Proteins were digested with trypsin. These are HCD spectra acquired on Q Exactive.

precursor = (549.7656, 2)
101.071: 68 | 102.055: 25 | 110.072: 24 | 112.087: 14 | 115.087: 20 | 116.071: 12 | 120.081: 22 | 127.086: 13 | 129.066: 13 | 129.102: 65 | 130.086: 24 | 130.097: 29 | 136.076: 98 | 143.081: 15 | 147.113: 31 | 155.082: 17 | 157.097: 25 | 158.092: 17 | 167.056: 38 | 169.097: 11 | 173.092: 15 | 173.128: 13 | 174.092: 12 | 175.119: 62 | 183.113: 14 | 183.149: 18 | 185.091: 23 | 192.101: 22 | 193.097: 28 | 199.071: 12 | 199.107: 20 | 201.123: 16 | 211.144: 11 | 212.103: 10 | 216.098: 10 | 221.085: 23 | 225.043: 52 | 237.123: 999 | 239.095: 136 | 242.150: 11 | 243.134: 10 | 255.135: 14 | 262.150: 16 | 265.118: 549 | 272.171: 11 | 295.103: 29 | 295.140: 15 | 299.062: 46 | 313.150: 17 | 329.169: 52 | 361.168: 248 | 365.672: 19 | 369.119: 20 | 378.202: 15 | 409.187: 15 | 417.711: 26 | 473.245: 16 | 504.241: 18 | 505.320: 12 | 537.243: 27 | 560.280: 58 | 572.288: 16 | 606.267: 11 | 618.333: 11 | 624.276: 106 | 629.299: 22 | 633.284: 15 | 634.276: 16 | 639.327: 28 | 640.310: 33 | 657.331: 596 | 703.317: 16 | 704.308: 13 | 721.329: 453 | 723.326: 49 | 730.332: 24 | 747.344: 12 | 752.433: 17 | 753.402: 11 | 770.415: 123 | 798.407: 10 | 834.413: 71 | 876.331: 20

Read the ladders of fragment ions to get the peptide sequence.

The precursor's neutral mass is 1097.517 Da, given m/z 549.7656 and charge 2+.

y series, C-terminal residue first, counted from water plus a proton (19.018):
y1 175.119: +156.101 = R
y2 262.150: +87.031 = S
y3 409.187: +147.037 = M(+15.99)
y4 537.243: +128.056 = Q
y5 624.276: +87.033 = S
y6 721.329: +97.053 = P
y7 834.413: +113.084 = L/I
From the last y ion to the intact peptide (MH+): 264.11 = a gap that may be T + Y (this step gives no order)

b fragments, read from the N-terminus, starting with one proton (1.007):
b2 265.118: +264.111 = a gap that may be T + Y (this step gives no order)
b3 378.202: +113.084 = L/I

Sequence with mass gaps: [gap 264.111]LPSQM[Oxidation]SR. Leu and Ile weigh the same, so both are written L.

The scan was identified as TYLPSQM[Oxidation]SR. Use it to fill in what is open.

264.111 Da is TY, whose residues add up to 264.111.
Whole peptide: calculated 1097.518 Da, measured 1097.517.

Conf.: very high
Peak annotations: 101.071 [Q immonium], 112.087 [R-NH3 immonium], 136.076 [Y immonium], 157.097 [int. PS-CO], 158.092 [y1-NH3+], 175.119 [y1+], 183.149 [int. LP-CO], 185.091 [int. PS], 211.144 [int. LP], 216.098 [int. SQ], 237.123 [a2+], 262.150 [y2+], 265.118 [b2+], 295.140 [int. PSQ-H2O], 313.150 [int. PSQ], 329.169 [y6-CH4SO++], 361.168 [y6++], 378.202 [b3+], 409.187 [y3+], 417.711 [y7++], 473.245 [y4-CH4SO+], 537.243 [y4+], 560.280 [y5-CH4SO+], 606.267 [y5-H2O+], 624.276 [y5+], 657.331 [y6-CH4SO+], 703.317 [y6-H2O+], 704.308 [y6-NH3+], 721.329 [y6+], 770.415 [y7-CH4SO+], 834.413 [y7+]